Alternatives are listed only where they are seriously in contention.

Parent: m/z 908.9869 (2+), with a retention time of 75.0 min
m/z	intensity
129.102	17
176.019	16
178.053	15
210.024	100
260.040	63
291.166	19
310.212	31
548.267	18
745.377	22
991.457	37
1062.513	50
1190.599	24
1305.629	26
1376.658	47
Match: LTLLADKADSAAVEQGSK 90%
Modifications: none
Error: +0.8 ppm
Matched intensity: 60%
Observed mass: 1815.959 Da
Order not fixed by the main ion series: L1-L3, D9-V13, E14-Q15, G16-K18
Explained peaks: y1-H2O = 129.102; y3 = 291.166; b3-H2O = 310.212; y5 = 548.267; y15++ = 745.377; y10 = 991.457; y11 = 1062.513; y12 = 1190.599; y13 = 1305.629; y14 = 1376.658

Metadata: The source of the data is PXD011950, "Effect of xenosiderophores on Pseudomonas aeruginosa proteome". Sample from Pseudomonas aeruginosa PAO1. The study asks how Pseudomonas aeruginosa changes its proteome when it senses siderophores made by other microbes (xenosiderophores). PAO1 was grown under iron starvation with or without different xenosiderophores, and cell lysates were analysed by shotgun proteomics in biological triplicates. The digesting enzyme was trypsin. Run on Q Exactive.